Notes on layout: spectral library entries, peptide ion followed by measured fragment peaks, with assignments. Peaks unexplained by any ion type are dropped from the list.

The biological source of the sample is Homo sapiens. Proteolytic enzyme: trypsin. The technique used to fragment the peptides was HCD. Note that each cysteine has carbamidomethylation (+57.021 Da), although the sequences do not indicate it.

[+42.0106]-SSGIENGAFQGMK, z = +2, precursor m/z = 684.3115
102.055 15 a1
120.081 9 Imm-F
129.102 16 y1-H2O
130.086 8 y1-NH3
143.118 12 GI-CO internal
147.113 20 y1
171.111 7 GI internal
189.087 25 a2
199.071 24 b2-H2O
217.082 16 b2
256.093 44 b3-H2O
274.103 55 b3
335.174 19 y3
359.192 13 a4
369.174 9 b4-H2O
387.187 12 b4
463.235 15 y4
516.228 8 b5
610.303 23 y5
681.344 8 y6
738.361 37 y7
835.373 10 y8-NH3
852.403 57 y8
963.442 16 y9-H2O
964.418 16 y9-NH3
981.445 100 y9
1033.457 7 b10
1094.528 12 y10
1134.521 7 y11-NH3
1151.552 38 y11
Match probability: 0.90

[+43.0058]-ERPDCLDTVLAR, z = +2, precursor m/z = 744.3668
173.056 11 b1
175.119 56 y1
229.129 11 y2-NH3
329.157 35 b2
524.208 12 b4-NH3
541.236 43 b4
559.356 59 y5
580.293 19 y10^2
649.831 15 y11-NH3^2
658.342 22 y11^2
674.382 13 y6
735.854 100 precursor-NH3^2
912.350 14 b7-NH3
929.377 41 b7
947.502 48 y8
1030.424 12 b8
1062.523 12 y9
1129.493 17 b9
1159.577 57 y10
Match probability: 0.99